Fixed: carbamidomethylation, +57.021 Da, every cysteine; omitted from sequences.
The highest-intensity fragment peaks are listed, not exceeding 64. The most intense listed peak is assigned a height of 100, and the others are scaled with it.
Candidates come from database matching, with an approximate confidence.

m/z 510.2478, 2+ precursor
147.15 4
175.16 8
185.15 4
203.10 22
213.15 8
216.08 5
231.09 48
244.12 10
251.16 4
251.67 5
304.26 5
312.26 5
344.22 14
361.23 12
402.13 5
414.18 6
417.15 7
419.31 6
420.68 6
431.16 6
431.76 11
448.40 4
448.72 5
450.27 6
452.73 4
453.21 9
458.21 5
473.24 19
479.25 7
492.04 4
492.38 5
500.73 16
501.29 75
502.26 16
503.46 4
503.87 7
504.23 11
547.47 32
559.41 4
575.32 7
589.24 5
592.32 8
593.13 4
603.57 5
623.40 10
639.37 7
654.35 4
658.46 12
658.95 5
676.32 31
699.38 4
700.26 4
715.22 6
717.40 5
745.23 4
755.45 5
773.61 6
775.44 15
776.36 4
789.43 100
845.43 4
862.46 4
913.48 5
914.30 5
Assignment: TELEWWR (prob. 98%)
Mods: none
Monoisotopic mass: 1018.4872 Da
Bond coverage: 5 of 6
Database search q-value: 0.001
Source protein: AAA+ ATPase domain-containing protein (AB1Y20_001654, A0AB34KE80)
Taxon: Prymnesium parvum
Residues whose order the peaks leave open: T1-E2
Explained peaks:
147.15 4 ?
175.16 8 y1
185.15 4 ?
203.10 22 a2
213.15 8 b2-H2O
216.08 5 ?
231.09 48 b2
244.12 10 ?
251.16 4 ?
251.67 5 ?
304.26 5 ?
312.26 5 ?
344.22 14 b3
361.23 12 y2
402.13 5 ?
414.18 6 ?
417.15 7 ?
419.31 6 ?
420.68 6 ?
431.16 6 ?
431.76 11 ?
448.40 4 ?
448.72 5 ?
450.27 6 ?
452.73 4 ?
453.21 9 ?
458.21 5 ?
473.24 19 b4
479.25 7 ?
492.04 4 ?
492.38 5 ?
500.73 16 ?
501.29 75 p-H2O^2
502.26 16 ?
503.46 4 ?
503.87 7 ?
504.23 11 ?
547.47 32 y3
559.41 4 ?
575.32 7 ?
589.24 5 ?
592.32 8 ?
593.13 4 ?
603.57 5 ?
623.40 10 ?
639.37 7 ?
654.35 4 ?
658.46 12 ?
658.95 5 ?
676.32 31 y4
699.38 4 ?
700.26 4 ?
715.22 6 ?
717.40 5 ?
745.23 4 ?
755.45 5 ?
773.61 6 ?
775.44 15 ?
776.36 4 ?
789.43 100 y5
845.43 4 b6
862.46 4 ?
913.48 5 ?
914.30 5 ?

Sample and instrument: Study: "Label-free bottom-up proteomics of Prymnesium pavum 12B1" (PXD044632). The material is from Prymnesium parvum. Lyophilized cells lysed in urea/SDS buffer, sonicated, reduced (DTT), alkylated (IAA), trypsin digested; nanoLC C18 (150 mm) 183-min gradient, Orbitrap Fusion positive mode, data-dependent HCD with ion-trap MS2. The protease used was trypsin. For these measurements the instrument was Orbitrap Fusion and fragmentation was done by CID. Fragment masses are of low resolution, good to about 0.5 m/z.